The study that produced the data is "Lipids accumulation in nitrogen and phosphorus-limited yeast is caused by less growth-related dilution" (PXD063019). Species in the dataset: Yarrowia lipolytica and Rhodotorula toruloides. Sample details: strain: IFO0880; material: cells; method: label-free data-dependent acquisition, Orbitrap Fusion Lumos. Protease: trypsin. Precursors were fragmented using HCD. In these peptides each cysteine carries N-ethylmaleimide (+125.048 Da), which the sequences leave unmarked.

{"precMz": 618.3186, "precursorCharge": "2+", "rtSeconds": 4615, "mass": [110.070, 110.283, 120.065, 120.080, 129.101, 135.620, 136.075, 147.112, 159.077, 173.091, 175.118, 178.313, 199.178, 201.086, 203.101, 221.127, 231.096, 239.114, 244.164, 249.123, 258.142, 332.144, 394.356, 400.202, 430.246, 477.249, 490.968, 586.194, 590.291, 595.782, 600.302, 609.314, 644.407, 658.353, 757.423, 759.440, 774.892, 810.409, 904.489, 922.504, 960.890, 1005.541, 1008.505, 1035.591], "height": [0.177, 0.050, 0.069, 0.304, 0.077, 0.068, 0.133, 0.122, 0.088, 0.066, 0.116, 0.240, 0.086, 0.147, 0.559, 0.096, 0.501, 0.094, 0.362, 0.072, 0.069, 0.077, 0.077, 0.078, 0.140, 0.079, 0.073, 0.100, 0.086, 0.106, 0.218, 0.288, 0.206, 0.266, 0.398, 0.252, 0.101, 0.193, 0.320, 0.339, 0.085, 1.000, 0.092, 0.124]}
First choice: TETFVDLWPK
Estimated probability: 0.99
Error: -0.6 ppm
Backbone bonds with an ion: 7 of 9
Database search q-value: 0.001
Interpreted peaks: immonium F at 120.080, y1-H2O at 129.101, y1 at 147.112, a2 at 203.101, TF-CO internal at 221.127, b2 at 231.096, y2 at 244.164, TF internal at 249.123, b3 at 332.144, y3 at 430.246, parent-H2O++ at 609.314, y5 at 658.353, y6 at 757.423, y7 at 904.489, y8 at 1005.541